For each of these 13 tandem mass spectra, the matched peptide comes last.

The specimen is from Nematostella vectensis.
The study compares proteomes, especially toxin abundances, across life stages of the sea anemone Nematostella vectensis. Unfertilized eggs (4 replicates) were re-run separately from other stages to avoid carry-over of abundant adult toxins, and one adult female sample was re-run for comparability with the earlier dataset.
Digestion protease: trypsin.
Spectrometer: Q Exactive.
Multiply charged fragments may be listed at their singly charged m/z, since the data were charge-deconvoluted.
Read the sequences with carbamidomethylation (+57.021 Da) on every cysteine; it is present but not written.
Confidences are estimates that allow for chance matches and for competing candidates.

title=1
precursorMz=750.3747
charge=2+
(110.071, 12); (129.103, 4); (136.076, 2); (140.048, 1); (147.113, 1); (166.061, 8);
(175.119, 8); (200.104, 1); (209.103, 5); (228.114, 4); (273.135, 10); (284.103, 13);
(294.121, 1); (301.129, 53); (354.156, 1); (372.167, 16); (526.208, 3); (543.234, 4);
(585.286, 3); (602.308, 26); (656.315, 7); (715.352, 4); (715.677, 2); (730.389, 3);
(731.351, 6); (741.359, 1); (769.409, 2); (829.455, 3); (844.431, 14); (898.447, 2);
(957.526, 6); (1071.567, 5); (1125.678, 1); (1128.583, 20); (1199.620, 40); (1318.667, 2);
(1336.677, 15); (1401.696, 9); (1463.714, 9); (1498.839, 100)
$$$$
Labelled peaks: 175.119 y1 +R | 602.308 y5 | 731.351 y6 +E | 844.431 y7 +I | 957.526 y8 +I | 1071.567 y9 +N | 1128.583 y10 +G | 1199.620 y11 +A | 1336.677 y12 +H | 301.129 b2 +YH | 372.167 b3 +A | 543.234 b5 +GN | 656.315 b6 +I | 769.409 b7 +I | 898.447 b8 +E | 585.286 y5-NH3 | 1318.667 y12-H2O | 354.156 b3-H2O | 526.208 b5-NH3 | 273.135 a2 | 209.103 HA internal | 110.071 H immonium | 136.076 Y immonium
Top candidate: YHAGNIIEPGCIR
Est. probability: 99%
Lower-ranked matches: none
Mods: only the fixed ones
Formula: C65H102N20O19S
Calculated mass: 1498.7351 Da
Source protein: Uncharacterized protein (NEMVEDRAFT_v1g118966, A7SHV1)
Order not shown by the fragments: P9-I12

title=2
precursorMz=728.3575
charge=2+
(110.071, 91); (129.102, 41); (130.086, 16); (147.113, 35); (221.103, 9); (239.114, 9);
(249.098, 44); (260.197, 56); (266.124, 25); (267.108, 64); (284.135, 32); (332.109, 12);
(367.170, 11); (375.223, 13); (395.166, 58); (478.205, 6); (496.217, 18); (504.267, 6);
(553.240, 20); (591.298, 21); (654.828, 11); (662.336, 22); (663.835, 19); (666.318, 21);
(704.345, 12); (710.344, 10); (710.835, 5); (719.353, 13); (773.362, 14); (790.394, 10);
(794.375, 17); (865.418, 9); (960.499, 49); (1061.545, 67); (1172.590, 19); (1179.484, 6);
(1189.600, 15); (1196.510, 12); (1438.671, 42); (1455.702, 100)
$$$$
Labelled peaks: 147.113 y1 +K | 260.197 y2 +L | 375.223 y3 +D | 504.267 y4 +E | 591.298 y5 +S | 662.336 y6 +A | 790.394 y7 +Q | 960.499 y9 +GI | 1061.545 y10 +T | 1189.600 y11 +Q | 663.835 y12^2 +H | 267.108 b2 +(ac)-SH | 395.166 b3 +Q | 496.217 b4 +T | 553.240 b5 +G | 666.318 b6 +I | 794.375 b7 +Q | 865.418 b8 +A | 1196.510 b11 +SED | 129.102 y1-H2O | 130.086 y1-NH3 | 773.362 y7-NH3 | 654.828 y12-H2O^2 | 249.098 b2-H2O | 478.205 b4-H2O | 1179.484 b11-NH3 | 239.114 a2 | 367.170 a3 | 719.353 prec-H2O^2 | 1455.702 prec | 266.124 HQ internal | 332.109 SED internal | 110.071 H immonium
Top candidate: (ac)-SHQTGIQASEDLK
Est. probability: 99%
Lower-ranked matches: none
Mods: acetylation on the N-terminus
Formula: C60H98N18O24
Calculated mass: 1454.7001 Da
Source protein: ADF-H domain-containing protein (NEMVEDRAFT_v1g181605, A7RT59)
Order not shown by the fragments: none

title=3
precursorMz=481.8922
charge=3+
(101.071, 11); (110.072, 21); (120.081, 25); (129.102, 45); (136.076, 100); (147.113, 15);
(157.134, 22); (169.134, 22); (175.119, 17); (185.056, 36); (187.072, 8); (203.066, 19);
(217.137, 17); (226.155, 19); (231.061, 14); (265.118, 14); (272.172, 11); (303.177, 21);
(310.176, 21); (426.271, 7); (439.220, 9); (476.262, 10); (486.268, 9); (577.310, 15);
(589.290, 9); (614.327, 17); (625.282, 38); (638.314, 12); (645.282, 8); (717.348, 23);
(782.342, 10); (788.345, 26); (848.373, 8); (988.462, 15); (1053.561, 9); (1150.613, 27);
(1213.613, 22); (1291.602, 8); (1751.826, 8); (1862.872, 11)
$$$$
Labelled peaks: 147.113 y1 +K | 310.176 y2 +Y | 439.220 y3 +E | 625.282 y5 +GE | 788.345 y6 +Y | 988.462 y8 +TV | 1213.613 y10 +PK | 231.061 b2 +DD | 129.102 y1-H2O | 638.314 b6-H2O | 203.066 a2 | 426.271 PKTV internal | 136.076 Y immonium
Top candidate: DDPKTVYGEEYK
Est. probability: 99%
Lower-ranked matches: none
Mods: none
Formula: C64H94N14O24
Calculated mass: 1442.6565 Da
Order not shown by the fragments: P3-K4, T5-V6, G8-E9

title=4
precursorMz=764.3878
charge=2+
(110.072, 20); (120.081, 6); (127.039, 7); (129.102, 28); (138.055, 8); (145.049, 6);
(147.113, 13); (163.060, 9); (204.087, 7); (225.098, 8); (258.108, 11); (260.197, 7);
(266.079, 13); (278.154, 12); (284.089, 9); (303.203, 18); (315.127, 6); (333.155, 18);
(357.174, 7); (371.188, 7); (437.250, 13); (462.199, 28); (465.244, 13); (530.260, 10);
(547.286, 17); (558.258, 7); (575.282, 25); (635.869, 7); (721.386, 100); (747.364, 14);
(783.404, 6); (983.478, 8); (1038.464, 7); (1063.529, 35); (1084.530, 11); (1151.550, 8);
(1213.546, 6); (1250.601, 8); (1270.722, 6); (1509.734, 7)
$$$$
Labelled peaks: 147.113 y1 +K | 278.154 y2 +M | 1063.529 y11 | 465.244 b4 | 1038.464 b11 | 1151.550 b12 +L | 1250.601 b13 +V | 129.102 y1-H2O | 437.250 a4 | 110.072 H immonium
Top candidate: VLDHPGGSGSMLVMK
Est. probability: 90%
Lower-ranked matches: none
Mods: none
Formula: C65H110N18O20S2
Calculated mass: 1526.7585 Da
Source protein: protein-ribulosamine 3-kinase (NEMVEDRAFT_v1g166358, A7S4K9)
Order not shown by the fragments: V1-H4, P5-M11

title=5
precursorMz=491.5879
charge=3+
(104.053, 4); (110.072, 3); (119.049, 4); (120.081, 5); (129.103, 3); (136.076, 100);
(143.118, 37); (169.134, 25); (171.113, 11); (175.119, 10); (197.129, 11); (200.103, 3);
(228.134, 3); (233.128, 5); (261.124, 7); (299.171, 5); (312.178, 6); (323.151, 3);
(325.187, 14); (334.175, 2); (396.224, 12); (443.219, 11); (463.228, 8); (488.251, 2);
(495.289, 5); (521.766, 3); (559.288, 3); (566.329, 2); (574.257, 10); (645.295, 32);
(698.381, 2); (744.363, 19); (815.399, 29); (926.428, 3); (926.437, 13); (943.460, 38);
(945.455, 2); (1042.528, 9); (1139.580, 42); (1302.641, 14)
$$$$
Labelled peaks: 175.119 y1 +R | 312.178 y2 +H | 443.219 y3 +M | 574.257 y4 +M | 645.295 y5 +A | 323.151 y5^2 | 744.363 y6 +V | 815.399 y7 +A | 943.460 y8 +Q | 1042.528 y9 +V | 521.766 y9^2 | 1139.580 y10 +P | 1302.641 y11 +Y | 171.113 b2 +GL | 334.175 b3 +Y | 926.437 y8-NH3 | 143.118 a2 | 169.134 PV-CO internal | 197.129 PV internal | 200.103 QA internal | 228.134 VQ internal | 233.128 YP-CO internal | 261.124 YP internal | 299.171 VQA internal | 325.187 PVQ internal | 396.224 PVQA internal | 488.251 YPVQ internal | 495.289 PVQAV internal | 566.329 PVQAVA internal | 104.053 M immonium | 110.072 H immonium | 136.076 Y immonium
Top candidate: GLYPVQAVAMMHR
Est. probability: 99%
Lower-ranked matches: none
Mods: none
Formula: C65H105N19O16S2
Calculated mass: 1471.7428 Da
Source protein: Pyruvate kinase (NEMVEDRAFT_v1g157664, A7RER9)
Order not shown by the fragments: G1-L2

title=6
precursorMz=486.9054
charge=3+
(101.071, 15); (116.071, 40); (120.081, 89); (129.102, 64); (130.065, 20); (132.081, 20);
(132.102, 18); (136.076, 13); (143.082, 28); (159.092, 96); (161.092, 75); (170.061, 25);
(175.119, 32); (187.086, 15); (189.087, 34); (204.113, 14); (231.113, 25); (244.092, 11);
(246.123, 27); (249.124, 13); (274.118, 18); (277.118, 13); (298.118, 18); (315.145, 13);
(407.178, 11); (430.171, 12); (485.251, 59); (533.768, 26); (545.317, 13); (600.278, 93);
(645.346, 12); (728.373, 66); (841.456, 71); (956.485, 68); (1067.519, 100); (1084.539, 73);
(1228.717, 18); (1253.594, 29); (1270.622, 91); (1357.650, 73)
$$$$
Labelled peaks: 175.119 y1 +R | 485.251 y3 +YF | 600.278 y4 +D | 728.373 y5 +K | 841.456 y6 +L | 956.485 y7 +D | 1084.539 y8 +Q | 1270.622 y9 +W | 1357.650 y10 +S | 189.087 b2 +TS | 1067.519 y8-NH3 | 533.768 y8-H2O^2 | 1253.594 y9-NH3 | 161.092 a2 | 244.092 QD internal | 246.123 SW-CO internal | 274.118 SW internal | 315.145 WQ internal | 430.171 WQD internal | 101.071 Q immonium | 120.081 F immonium | 136.076 Y immonium | 159.092 W immonium
Top candidate: TSWQDLKDYFR
Est. probability: 99%
Lower-ranked matches: none
Mods: none
Formula: C67H95N17O20
Calculated mass: 1457.6939 Da
Source protein: RRM domain-containing protein (NEMVEDRAFT_v1g26678, A7SAJ5)
Order not shown by the fragments: Y9-F10

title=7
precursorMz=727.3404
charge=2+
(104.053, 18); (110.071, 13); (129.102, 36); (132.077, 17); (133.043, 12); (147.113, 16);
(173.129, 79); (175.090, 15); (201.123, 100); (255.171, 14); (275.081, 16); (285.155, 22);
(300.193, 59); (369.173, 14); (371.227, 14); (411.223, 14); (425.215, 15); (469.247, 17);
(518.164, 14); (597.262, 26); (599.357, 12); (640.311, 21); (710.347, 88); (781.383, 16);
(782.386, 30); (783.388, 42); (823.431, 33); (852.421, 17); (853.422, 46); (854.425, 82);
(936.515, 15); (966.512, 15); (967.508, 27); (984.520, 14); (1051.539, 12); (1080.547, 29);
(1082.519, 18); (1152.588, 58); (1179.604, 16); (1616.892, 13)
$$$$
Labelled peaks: 425.215 y3 +YSR | 597.262 y5 +GD | 710.347 y6 +L | 823.431 y7 +I | 936.515 y8 +I | 1051.539 y9 +D | 1179.604 y10 +Q | 275.081 b2 +NC | 518.164 b4 +QD | 133.043 C(cam) immonium
Top candidate: NCQDIILGDYSR
Est. probability: 99%
Lower-ranked matches: none
Mods: only the fixed ones
Formula: C60H96N18O22S
Calculated mass: 1452.6667 Da
Source protein: Steroid 21-hydroxylase (NEMVEDRAFT_v1g164939, A7S0I4)
Order not shown by the fragments: N1-C2, G8-D9, Y10-R12

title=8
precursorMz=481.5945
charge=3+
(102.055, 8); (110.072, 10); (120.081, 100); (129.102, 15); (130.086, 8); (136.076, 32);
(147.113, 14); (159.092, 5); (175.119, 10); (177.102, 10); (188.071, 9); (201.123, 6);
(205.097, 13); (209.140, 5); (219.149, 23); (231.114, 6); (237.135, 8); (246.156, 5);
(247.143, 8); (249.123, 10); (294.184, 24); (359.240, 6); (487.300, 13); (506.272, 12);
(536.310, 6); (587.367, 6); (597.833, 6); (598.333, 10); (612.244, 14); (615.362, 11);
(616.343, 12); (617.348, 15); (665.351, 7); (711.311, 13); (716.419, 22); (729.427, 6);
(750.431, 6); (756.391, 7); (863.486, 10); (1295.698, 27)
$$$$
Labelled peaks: 147.113 y1 +K | 294.184 y2 +F | 536.310 y4 +EL | 665.351 y5 +E | 597.833 y9^2 | 1295.698 y10 +T | 249.123 b2 +FT | 615.362 b5 +RPL | 129.102 y1-H2O | 130.086 y1-NH3 | 231.114 b2-H2O | 598.333 b5-NH3 | 587.367 a5 | 102.055 E immonium | 120.081 F immonium | 136.076 Y immonium
Top candidate: FTRPLYEELFK
Est. probability: 99%
Lower-ranked matches: none
Mods: none
Formula: C70H103N15O18
Calculated mass: 1441.7606 Da
Source protein: Leukotriene A(4) hydrolase (NEMVEDRAFT_v1g247046, A7SS27)
Order not shown by the fragments: R3-L5, E8-L9

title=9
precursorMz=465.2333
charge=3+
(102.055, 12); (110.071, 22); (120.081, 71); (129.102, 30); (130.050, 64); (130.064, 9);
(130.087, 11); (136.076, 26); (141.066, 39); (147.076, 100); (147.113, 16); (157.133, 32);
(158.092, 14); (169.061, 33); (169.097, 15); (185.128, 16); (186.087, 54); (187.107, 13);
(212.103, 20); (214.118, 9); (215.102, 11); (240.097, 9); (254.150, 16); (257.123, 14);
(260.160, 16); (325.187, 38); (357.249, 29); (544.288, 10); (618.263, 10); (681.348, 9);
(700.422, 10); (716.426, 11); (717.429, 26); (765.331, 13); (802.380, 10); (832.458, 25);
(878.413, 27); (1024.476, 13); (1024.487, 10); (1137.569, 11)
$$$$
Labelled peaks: 147.076 y1 +Q | 260.160 y2 +I | 544.288 y4 +HF | 681.348 y5 +H | 1024.487 y8 +EDV | 1137.569 y9 +L | 186.087 b2 +AN | 257.123 b3 +A | 130.050 y1-NH3 | 878.413 y7-NH3 | 169.061 b2-NH3 | 240.097 b3-NH3 | 158.092 a2 | 157.133 AL-CO internal | 185.128 AL internal | 187.107 DV-CO internal | 215.102 DV internal | 102.055 E immonium | 110.071 H immonium | 120.081 F immonium
Top candidate: ANALEDVHHFIQ
Est. probability: 99%
Lower-ranked matches: none
Mods: none
Formula: C62H92N18O19
Calculated mass: 1392.6786 Da
Source protein: PITH domain-containing protein (NEMVEDRAFT_v1g172171, A7SMN4)
Order not shown by the fragments: A1-N2, E5-V7, H9-F10

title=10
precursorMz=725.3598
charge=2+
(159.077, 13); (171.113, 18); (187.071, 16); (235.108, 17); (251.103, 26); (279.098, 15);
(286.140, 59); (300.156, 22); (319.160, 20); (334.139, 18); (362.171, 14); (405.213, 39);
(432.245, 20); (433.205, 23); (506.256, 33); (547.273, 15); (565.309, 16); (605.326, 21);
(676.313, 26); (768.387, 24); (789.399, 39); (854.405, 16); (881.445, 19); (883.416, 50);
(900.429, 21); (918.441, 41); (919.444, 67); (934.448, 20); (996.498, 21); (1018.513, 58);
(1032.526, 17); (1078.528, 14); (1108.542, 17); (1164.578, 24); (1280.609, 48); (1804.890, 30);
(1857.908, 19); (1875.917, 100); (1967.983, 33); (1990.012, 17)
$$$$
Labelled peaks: 319.160 y3 +GDK | 432.245 y4 +I | 547.273 y5 +D | 676.313 y6 +E | 789.399 y7 +I | 918.441 y8 +E | 1164.578 y10 +FV | 171.113 b2 +VA | 286.140 b3 +D | 433.205 b4 +F | 900.429 y8-H2O | 405.213 a4 | 334.139 ADF internal | 362.171 DFV internal
Top candidate: VADFVEIEDIGDK
Est. probability: 99%
Lower-ranked matches: none
Mods: none
Formula: C64H100N14O24
Calculated mass: 1448.7035 Da
Order not shown by the fragments: V1-A2, G11-K13

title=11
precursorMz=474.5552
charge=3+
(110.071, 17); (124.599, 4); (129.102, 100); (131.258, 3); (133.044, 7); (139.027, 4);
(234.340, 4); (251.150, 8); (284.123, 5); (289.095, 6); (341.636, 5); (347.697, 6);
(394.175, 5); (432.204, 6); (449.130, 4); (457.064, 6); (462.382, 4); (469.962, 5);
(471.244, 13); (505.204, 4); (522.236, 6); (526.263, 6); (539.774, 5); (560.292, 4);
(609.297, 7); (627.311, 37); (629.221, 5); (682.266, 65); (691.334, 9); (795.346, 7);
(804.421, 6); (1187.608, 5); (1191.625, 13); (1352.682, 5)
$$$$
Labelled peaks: 394.175 y3 +CSK | 522.236 y4 +Q | 682.266 y5 +C | 341.636 y5^2 | 795.346 y6 +I | 526.263 b6 | 627.311 b7 +T | 129.102 y1-H2O | 505.204 y4-NH3 | 609.297 b7-H2O | 284.123 PGE internal | 449.130 CQC internal | 133.044 C(cam) immonium
Top candidate: GGKPGETICQCSK
Est. probability: 90%
Lower-ranked matches: none
Mods: only the fixed ones
Formula: C56H96N18O21S2
Calculated mass: 1420.6439 Da
Source protein: UspA domain-containing protein (NEMVEDRAFT_v1g236573, A7RRQ2)
Order not shown by the fragments: G1-E6, C11-K13

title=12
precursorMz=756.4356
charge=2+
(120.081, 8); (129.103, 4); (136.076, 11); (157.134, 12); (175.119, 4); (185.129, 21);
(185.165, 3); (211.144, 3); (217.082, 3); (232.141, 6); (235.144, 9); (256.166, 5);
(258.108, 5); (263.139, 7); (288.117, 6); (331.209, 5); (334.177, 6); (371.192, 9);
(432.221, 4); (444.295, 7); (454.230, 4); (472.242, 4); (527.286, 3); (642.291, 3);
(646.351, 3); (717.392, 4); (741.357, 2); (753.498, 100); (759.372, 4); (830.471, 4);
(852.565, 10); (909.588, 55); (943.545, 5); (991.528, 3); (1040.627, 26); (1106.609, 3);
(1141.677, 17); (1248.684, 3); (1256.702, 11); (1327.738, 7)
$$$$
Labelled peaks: 175.119 y1 +R | 232.141 y2 +G | 331.209 y3 +V | 444.295 y4 +I | 753.498 y7 +PLV | 852.565 y8 +V | 909.588 y9 +G | 1040.627 y10 +M | 1141.677 y11 +T | 1256.702 y12 +D | 1327.738 y13 +A | 185.129 b2 +LA | 256.166 b3 +A | 371.192 b4 +D | 472.242 b5 +T | 759.372 b8 +MGV | 454.230 b5-H2O | 642.291 b7-H2O | 741.357 b8-H2O | 157.134 a2 | 211.144 PL internal | 217.082 DT internal | 258.108 AAD internal | 288.117 ADT internal
Top candidate: LAADTMGVPLVIVGR
Est. probability: 99%
Lower-ranked matches: none
Mods: none
Formula: C67H118N18O19S
Calculated mass: 1510.8541 Da
Source protein: isocitrate lyase (NEMVEDRAFT_v1g179675, A7RM89)
Order not shown by the fragments: L1-A2, P9-V11

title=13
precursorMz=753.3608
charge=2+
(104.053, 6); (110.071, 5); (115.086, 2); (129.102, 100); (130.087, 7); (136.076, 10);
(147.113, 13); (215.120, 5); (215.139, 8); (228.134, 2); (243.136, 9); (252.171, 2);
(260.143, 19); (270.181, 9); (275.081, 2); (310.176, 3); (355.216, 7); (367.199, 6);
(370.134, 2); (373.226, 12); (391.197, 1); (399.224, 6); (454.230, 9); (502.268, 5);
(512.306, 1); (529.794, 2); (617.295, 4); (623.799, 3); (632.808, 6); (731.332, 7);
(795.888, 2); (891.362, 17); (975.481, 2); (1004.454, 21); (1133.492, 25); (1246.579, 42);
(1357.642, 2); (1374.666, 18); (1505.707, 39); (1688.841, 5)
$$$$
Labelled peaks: 147.113 y1 +K | 310.176 y2 +Y | 367.199 y3 +G | 454.230 y4 +S | 617.295 y5 +Y | 731.332 y6 +N | 891.362 y7 +C | 1004.454 y8 +L | 1133.492 y9 +E | 1246.579 y10 +L | 623.799 y10^2 | 1374.666 y11 +K | 260.143 b2 +MK | 373.226 b3 +L | 502.268 b4 +E | 129.102 y1-H2O | 130.087 y1-NH3 | 1357.642 y11-NH3 | 355.216 b3-H2O | 1505.707 prec | 215.139 LE-CO internal | 243.136 LE internal | 275.081 CN internal | 104.053 M immonium | 136.076 Y immonium
Top candidate: MKLELCNYSGYK
Est. probability: 99%
Lower-ranked matches: none
Mods: only the fixed ones
Formula: C66H104N16O20S2
Calculated mass: 1504.7054 Da
Source protein: Large ribosomal subunit protein eL24 (NEMVEDRAFT_v1g247521, A7SUQ5)
Order not shown by the fragments: none